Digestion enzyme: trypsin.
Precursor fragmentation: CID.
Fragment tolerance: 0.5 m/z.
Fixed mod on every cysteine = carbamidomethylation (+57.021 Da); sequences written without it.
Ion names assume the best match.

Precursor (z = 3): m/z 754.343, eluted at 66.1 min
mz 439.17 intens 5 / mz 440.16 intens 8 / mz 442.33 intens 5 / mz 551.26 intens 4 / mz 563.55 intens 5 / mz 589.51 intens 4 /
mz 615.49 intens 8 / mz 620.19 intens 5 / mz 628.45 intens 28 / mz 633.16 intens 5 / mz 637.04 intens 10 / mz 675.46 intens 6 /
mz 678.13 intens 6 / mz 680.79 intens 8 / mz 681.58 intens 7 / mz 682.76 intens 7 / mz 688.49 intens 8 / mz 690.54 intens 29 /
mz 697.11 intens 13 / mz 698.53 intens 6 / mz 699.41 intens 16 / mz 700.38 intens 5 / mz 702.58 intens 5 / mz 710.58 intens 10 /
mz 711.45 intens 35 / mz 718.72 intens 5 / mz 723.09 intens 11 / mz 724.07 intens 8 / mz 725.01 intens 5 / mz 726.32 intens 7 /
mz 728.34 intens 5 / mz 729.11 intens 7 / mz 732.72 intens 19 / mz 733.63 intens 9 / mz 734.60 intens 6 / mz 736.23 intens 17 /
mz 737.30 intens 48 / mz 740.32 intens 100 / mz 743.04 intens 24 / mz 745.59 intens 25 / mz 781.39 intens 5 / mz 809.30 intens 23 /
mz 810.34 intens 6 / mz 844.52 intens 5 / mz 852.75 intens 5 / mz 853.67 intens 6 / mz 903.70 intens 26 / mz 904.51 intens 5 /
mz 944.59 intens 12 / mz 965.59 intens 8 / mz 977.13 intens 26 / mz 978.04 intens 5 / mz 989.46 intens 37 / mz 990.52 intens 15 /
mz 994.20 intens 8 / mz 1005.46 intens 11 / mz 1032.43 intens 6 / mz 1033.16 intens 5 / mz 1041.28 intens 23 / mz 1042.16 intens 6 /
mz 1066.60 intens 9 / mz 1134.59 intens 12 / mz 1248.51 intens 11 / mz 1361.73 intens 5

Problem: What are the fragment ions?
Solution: 989.46 y8; 736.23 y13 2+; 903.70 y16 2+; 977.13 y17 2+; 1041.28 y18 2+; 440.16 b7 2+; 637.04 b11 2+; 994.20 b17 2+; 439.17 b3-NH3; 990.52 y8 M+1

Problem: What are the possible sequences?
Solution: [Carbamyl]-HQFTYASAGHEPGFYYSQK
Confidence: 85%

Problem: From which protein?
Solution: Phosphoserine phosphatase RsbU (rsbU, P40399), residues 216 to 234.

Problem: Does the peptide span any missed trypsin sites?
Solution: Zero missed sites.

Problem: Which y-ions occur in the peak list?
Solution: y8, y13, y16, y17 and y18.

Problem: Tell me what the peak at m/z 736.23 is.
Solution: The peak at m/z 736.23 is y13 2+: the last 13 residues (SAGHEPGFYYSQK), charge 2+.